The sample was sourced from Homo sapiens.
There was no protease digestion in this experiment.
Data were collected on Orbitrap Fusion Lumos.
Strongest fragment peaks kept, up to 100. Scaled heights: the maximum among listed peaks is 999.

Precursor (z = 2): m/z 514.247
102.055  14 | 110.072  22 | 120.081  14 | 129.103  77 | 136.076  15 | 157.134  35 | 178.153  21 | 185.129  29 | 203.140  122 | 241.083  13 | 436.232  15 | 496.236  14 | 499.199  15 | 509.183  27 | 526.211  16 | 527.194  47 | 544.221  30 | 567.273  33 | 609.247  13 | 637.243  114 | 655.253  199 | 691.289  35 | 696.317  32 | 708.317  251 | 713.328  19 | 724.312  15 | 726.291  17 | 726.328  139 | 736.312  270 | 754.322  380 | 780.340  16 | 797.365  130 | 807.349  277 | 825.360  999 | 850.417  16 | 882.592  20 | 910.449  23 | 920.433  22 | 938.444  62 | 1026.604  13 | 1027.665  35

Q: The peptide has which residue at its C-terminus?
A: It is alanine (A).

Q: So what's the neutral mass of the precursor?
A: 1026.479 Da, obtained as 2 × (m/z − 1.00728).

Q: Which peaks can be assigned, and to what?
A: 203.140 -> y2 +IA, 527.194 -> b4, 655.253 -> b5 +Q, 754.322 -> b6 +V, 825.360 -> b7 +A, 938.444 -> b8 +I, 185.129 -> y2-H2O, 241.083 -> b2-H2O, 509.183 -> b4-H2O, 637.243 -> b5-H2O, 736.312 -> b6-H2O, 807.349 -> b7-H2O, 920.433 -> b8-H2O, 102.055 -> a1, 499.199 -> a4, 726.328 -> a6, 797.365 -> a7, 910.449 -> a8, 436.232 -> int(HQVA), 496.236 -> int(MHQV), 526.211 -> int(EMHQ), 110.072 -> immonium H

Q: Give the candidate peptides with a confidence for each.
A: EEMHQVAIA [99%]

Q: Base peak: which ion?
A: Peak at m/z 825.360, assigned b7: the first 7 residues (EEMHQVA), charge 1+.